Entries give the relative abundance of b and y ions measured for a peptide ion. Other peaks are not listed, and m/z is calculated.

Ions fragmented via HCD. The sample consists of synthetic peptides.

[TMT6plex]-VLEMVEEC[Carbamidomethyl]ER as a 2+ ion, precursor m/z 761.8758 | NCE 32
175.119 67 y1
304.162 10 y2
329.239 100 b1
442.323 41 b2
464.192 43 y3
571.365 67 b3
593.235 48 y4
702.406 66 b4
722.277 15 y5
801.474 55 b5
821.346 19 y6
930.517 54 b6
952.386 48 y7
1059.559 38 b7
1081.429 42 y8
1194.513 96 y9
1219.590 11 b8
1348.633 22 b9

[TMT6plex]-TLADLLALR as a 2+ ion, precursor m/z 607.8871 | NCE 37
175.119 50 y1
331.218 15 b1
444.302 12 b2
515.339 16 b3
585.408 100 y5
630.366 85 b4
700.435 20 y6
743.450 44 b5
771.472 15 y7
856.534 25 b6
884.556 16 y8
927.571 28 b7
1040.655 13 b8

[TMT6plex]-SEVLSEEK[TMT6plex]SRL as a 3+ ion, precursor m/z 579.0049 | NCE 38
132.102 14 y1
317.202 16 b1
366.750 32 y4^2
375.235 14 y3
431.271 46 y5^2
446.245 73 b2
495.793 8 y6^2
539.309 20 y7^2
545.313 100 b3
595.851 23 y8^2
645.385 32 y9^2
658.397 53 b4
680.890 42 b8^2
709.906 28 y10^2
724.406 27 b9^2
745.429 28 b5
874.472 25 b6
1003.515 10 b7
1077.610 14 y7
1190.694 5 y8

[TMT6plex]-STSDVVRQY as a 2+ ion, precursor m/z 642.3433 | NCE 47
182.081 4 y1
310.140 2 y2
317.202 7 b1
418.250 5 b2
466.241 3 y3
487.777 2 b7^2
505.282 5 b3
565.309 1 y4
620.309 100 b4
664.378 12 y5
719.377 17 b5
779.405 1 y6
818.446 4 b6
866.437 1 y7
967.484 2 y8

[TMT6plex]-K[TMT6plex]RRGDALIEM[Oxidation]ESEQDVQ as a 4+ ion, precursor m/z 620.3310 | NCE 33
147.076 42 y1
246.145 6 y2
456.966 1 b8^3
499.980 6 b9^3
536.343 7 b5^2
548.992 6 b10^3
592.006 13 b11^3
621.017 32 b12^3
664.031 16 b13^3
684.946 1 b8^2
706.717 9 b14^3
745.060 100 b15^3
749.467 3 b9^2
778.083 7 b16^3
887.506 1 b11^2
995.543 2 b13^2
1117.086 6 b15^2

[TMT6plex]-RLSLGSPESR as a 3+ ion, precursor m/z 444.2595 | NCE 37
175.119 36 y1
193.639 17 b1^2
244.627 34 y4^2
250.181 3 b2^2
262.151 100 y2
288.143 3 y5^2
293.697 11 b3^2
350.239 3 b4^2
378.750 11 b5^2
386.271 4 b1
391.194 15 y3
422.266 55 b6^2
470.793 11 b7^2
488.246 47 y4
499.355 1 b2
535.314 50 b8^2
575.278 15 y5
578.830 8 b9^2
586.387 2 b3
632.300 49 y6
699.471 2 b4
745.384 10 y7
756.493 6 b5
832.416 8 y8
843.525 12 b6
945.500 5 y9

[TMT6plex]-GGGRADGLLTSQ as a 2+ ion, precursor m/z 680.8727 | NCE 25
147.076 22 y1
234.108 26 y2
287.192 2 b1
335.156 16 y3
372.204 100 b6^2
400.714 4 b7^2
448.240 5 y4
457.256 8 b8^2
513.798 17 b9^2
557.336 3 b4
564.322 25 b10^2
607.838 43 b11^2
618.346 27 y6
628.373 5 b5
743.400 49 b6
913.505 4 b8
1026.589 11 b9
1074.554 3 y11
1127.637 9 b10
1214.669 7 b11

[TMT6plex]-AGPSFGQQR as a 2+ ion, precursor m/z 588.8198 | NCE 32
175.119 82 y1
301.207 76 b1
303.178 7 y2
358.229 46 b2
431.236 5 y3
455.282 3 b3
488.258 15 y4
542.314 46 b4
635.326 8 y5
689.382 59 b5
722.358 5 y6
746.403 39 b6
819.411 39 y7
874.462 65 b7
876.432 100 y8
1002.521 42 b8

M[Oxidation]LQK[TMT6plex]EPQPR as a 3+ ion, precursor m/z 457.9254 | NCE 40
175.119 29 y1
249.145 2 y4^2
261.127 4 b2
272.172 32 y2
389.185 2 b3
400.230 5 y3
492.295 16 y6^2
497.283 100 y4
556.325 18 y7^2
612.867 7 y8^2
626.326 11 y5

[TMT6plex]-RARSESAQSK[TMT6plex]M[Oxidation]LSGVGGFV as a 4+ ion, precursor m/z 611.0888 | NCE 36
118.086 25 y1
265.155 25 y2
307.208 1 b3^2
322.176 1 y3
379.198 1 y4
415.246 4 b5^2
520.639 11 b10^3
569.651 16 b11^3
607.345 14 b12^3
636.356 12 b13^3
655.363 58 b14^3
688.386 24 b15^3
707.393 20 b16^3
726.400 100 b17^3
775.423 16 b18^3
1089.097 3 b17^2

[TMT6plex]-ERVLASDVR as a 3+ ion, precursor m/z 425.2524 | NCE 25
175.119 2 y1
258.161 1 b2^2
274.187 49 y2
500.785 100 b7^2
547.283 1 y5
550.319 2 b8^2